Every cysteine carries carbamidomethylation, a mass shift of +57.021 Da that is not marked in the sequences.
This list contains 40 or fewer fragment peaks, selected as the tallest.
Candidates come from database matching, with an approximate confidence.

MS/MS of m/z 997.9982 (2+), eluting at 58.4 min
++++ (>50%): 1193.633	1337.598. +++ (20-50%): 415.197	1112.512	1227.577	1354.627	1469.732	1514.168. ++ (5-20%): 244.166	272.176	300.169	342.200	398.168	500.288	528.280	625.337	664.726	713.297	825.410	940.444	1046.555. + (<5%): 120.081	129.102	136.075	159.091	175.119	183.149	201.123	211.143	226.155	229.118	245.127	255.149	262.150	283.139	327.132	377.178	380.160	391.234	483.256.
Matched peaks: 244.166: y2 +PK, 391.234: y3 +F, 625.337: y5 +SF, 825.410: y7 +AE, 940.444: y8 +D, 1112.512: y10 +TA, 1354.627: y12 +QN, 300.169: b2 +WL, 415.197: b3 +D, 528.280: b4 +L, 129.102: y1-H2O, 226.155: y2-H2O, 1337.598: y12-NH3, 272.176: a2, 500.288: a4, 201.123: internal LD-CO, 229.118: internal LD, 245.127: internal FP, 342.200: internal LDL, 120.081: imm. F, 159.091: imm. W
Best hit: WLDLIQNTADAESFFPK (0.99)
Elemental formula: C93H135N21O28
Monoisotopic mass: 1993.9785 Da
Share of listed intensity explained: 50%
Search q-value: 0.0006
Source protein: tRNA-binding domain-containing protein (PPAR00522_LOCUS20775, A0A7S0VRF5)
Position in protein: 166-182
Neutral mass: 1993.982 Da

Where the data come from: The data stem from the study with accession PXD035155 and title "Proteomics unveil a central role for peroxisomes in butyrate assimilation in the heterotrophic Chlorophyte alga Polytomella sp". Biological source: Polytomella sp. SAG 198.80. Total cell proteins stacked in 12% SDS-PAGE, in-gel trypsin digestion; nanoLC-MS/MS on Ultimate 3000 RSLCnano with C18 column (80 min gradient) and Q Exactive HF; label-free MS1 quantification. Cleavage enzyme: trypsin. MS/MS acquired on Q Exactive HF.